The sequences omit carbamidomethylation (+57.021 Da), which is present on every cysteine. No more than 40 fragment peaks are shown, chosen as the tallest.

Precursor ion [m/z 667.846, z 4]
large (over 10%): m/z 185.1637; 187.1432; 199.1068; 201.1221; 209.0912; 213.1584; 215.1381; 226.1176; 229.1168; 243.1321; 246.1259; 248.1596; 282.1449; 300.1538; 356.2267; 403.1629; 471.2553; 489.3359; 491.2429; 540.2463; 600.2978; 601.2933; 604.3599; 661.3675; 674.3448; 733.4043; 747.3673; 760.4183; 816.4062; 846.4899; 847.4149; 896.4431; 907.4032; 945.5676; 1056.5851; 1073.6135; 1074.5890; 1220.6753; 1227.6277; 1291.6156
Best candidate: NKIDEFCLEPTTFQVLEDKLTK
Confidence: 0.99
Theoretical neutral mass: 2667.3466 Da
Intensity explained: 79%
Backbone bonds with an ion: 15 of 21
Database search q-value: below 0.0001
Protein: Uncharacterized protein (PANT1444_LOCUS10839, A0A7S0EMT2)
Protein positions: 115-136
Precursor neutral mass: 2667.355 Da
Annotated peaks:
248.1596 y2
489.3359 y4
604.3599 y5
733.4043 y6
846.4899 y7
945.5676 y8
1073.6135 y9
1220.6753 y10
661.3675 y11^2
760.4183 y13^2
356.2267 b3
471.2553 b4
600.2978 b5
747.3673 b6
907.4032 b7
1056.5851 y9-NH3
226.1176 b2-NH3
185.1637 internal VL-CO
187.1432 internal LT-CO
199.1068 internal PT
201.1221 internal ID-CO
213.1584 internal VL
215.1381 internal LT
229.1168 internal ID
243.1321 internal LE
282.1449 internal PTT-H2O
300.1538 internal PTT
403.1629 internal CLE
674.3448 internal PTTFQV

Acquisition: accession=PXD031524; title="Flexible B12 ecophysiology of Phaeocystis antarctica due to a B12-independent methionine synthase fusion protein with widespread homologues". Organism of origin: Phaeocystis antarctica. enzyme=trypsin. Instrument for these spectra: Q Exactive.